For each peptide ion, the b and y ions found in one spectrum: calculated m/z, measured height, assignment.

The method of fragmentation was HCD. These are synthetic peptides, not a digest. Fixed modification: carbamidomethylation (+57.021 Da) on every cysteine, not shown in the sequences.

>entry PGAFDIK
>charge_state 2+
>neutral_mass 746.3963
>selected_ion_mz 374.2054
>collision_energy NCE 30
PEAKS
(260.197 999) [y2]
(147.113 748) [y1]
(650.351 687) [y6]
(488.214 642) [b5]
(226.119 375) [b3]
(155.081 308) [b2]
(373.187 146) [b4]
(593.329 122) [y5]
(522.292 105) [y4]
(375.224 92) [y3]

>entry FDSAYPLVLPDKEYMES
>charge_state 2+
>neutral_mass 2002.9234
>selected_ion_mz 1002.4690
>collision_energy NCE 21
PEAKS
(998.414 999) [y8]
(1420.703 972) [y12]
(1111.498 891) [y9]
(893.440 567) [b8]
(1006.524 447) [b9]
(584.235 384) [b5]
(871.421 294) [y15²⁺]
(710.855 275) [y12²⁺]
(556.252 238) [y9²⁺]
(949.948 231) [b16²⁺]
(421.172 203) [b4]
(885.426 161) [b15²⁺]
(1638.805 161) [b14]
(819.906 139) [b14²⁺]
(792.387 125) [y13²⁺]

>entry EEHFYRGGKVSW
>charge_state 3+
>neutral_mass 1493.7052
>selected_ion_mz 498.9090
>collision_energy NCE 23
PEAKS
(618.817 999) [y10²⁺]
(550.288 630) [y9²⁺]
(645.815 530) [b11²⁺]
(205.097 333) [y1]
(476.754 280) [y8²⁺]
(292.129 182) [y2]
(396.151 161) [b3]
(259.092 111) [b2]
(683.339 108) [y11²⁺]
(602.299 107) [b10²⁺]

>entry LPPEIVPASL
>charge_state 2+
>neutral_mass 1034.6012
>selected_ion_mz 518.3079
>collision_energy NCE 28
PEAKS
(649.392 999) [b6]
(219.134 727) [y2]
(132.102 628) [y1]
(387.224 471) [y4]
(437.239 447) [b4]
(817.482 307) [b8]
(550.324 279) [b5]
(211.144 204) [b2]
(904.514 151) [b9]

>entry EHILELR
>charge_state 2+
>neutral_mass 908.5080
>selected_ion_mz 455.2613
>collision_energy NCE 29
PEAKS
(643.414 999) [y5]
(530.330 777) [y4]
(267.109 532) [b2]
(288.203 410) [y2]
(390.740 293) [y6²⁺]
(417.246 218) [y3]
(380.193 164) [b3]
(175.119 113) [y1]
(493.277 35) [b4]
(622.320 25) [b5]
(780.473 4) [y6]

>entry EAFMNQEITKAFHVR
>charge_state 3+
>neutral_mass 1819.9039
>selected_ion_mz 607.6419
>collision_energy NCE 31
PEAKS
(671.865 999) [y11²⁺]
(737.385 683) [y12²⁺]
(810.919 350) [y13²⁺]
(858.494 325) [y7]
(629.352 304) [y5]
(201.087 241) [b2]
(614.844 220) [y10²⁺]
(558.315 177) [y4]
(411.246 139) [y3]
(550.814 136) [y9²⁺]
(175.119 112) [y1]
(971.578 106) [y8]
(757.447 94) [y6]
(1100.621 91) [y9]
(429.751 84) [y7²⁺]
(348.155 77) [b3]
(274.187 56) [y2]
(379.227 50) [y6²⁺]
(846.438 40) [y14²⁺]
(1228.680 17) [y10]
(206.127 14) [y3²⁺]
(279.661 12) [y4²⁺]
(1342.723 9) [y11]

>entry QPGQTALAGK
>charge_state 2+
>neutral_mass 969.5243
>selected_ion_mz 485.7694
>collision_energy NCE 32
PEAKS
(204.134 999) [y2]
(275.171 974) [y3]
(560.340 818) [y6]
(745.420 478) [y8]
(459.293 454) [y5]
(388.255 423) [y4]
(283.140 407) [b3]
(147.113 331) [y1]
(421.740 147) [y9²⁺]
(824.426 87) [b9]
(842.473 42) [y9]
(688.399 32) [y7]
(226.119 17) [b2]
(411.199 14) [b4]
(583.283 10) [b6]
(696.367 7) [b7]
(280.674 6) [y6²⁺]
(344.703 6) [y7²⁺]

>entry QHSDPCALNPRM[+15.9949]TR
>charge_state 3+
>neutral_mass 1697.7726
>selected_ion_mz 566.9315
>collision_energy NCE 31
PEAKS
(616.305 999) [y10²⁺]
(717.335 442) [y12²⁺]
(673.819 114) [y11²⁺]
(266.125 55) [b2]
(175.119 36) [y1]
(567.779 28) [y9²⁺]
(487.764 25) [y8²⁺]
(353.157 10) [b3]
(338.682 10) [y5²⁺]
(452.245 9) [y7²⁺]
(785.864 9) [y13²⁺]
(395.703 8) [y6²⁺]

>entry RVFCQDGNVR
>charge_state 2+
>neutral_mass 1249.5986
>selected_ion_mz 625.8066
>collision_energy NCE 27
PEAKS
(445.252 999) [y4]
(806.361 773) [b6]
(175.119 232) [y1]
(977.426 118) [b8]
(1076.494 117) [b9]
(1094.505 114) [y9]
(538.751 51) [b9²⁺]
(995.436 50) [y8]
(691.334 43) [b5]
(403.245 42) [b3]
(256.177 38) [b2]
(863.383 36) [b7]
(563.276 30) [b4]
(560.279 29) [y5]
(274.187 25) [y2]
(489.217 25) [b8²⁺]
(688.337 16) [y6]
(848.368 15) [y7]

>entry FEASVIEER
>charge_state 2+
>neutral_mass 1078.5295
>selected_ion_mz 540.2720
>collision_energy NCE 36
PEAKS
(803.426 999) [y7]
(277.118 490) [b2]
(732.389 389) [y6]
(546.288 298) [y4]
(304.162 250) [y2]
(175.119 185) [y1]
(932.468 181) [y8]
(645.357 157) [y5]
(433.204 103) [y3]
(348.155 55) [b3]
(435.187 11) [b4]
(273.648 3) [y4²⁺]